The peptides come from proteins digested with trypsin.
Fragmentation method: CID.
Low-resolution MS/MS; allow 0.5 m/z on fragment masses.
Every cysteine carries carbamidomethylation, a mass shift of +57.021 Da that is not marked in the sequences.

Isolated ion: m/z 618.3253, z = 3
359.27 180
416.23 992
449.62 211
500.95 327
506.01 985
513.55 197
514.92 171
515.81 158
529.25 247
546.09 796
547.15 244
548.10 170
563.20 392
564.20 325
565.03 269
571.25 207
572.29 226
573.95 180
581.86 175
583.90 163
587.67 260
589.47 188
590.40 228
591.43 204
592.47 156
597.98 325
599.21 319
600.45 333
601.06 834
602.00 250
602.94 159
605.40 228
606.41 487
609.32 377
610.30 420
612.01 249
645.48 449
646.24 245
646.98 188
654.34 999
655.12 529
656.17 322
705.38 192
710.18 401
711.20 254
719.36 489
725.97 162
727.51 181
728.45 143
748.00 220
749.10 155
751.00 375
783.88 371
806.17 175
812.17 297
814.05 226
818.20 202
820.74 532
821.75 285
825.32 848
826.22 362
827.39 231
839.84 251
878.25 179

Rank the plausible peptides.
LVDAFPGQSIDFFGALR
Match confidence: very high
Lower-ranked matches: none in contention

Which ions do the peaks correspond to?
654.34: y12²⁺
416.23: y4
825.32: y7
546.09: b5
820.74: y15²⁺
719.36: b13²⁺
710.18: y6
563.20: y5
826.22: y7 13C
839.84: b16²⁺
547.15: b5 13C
572.29: b11²⁺
748.00: b14²⁺
359.27: y3
514.92: b10²⁺

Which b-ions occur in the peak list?
b5, b10, b11, b13, b14 and b16.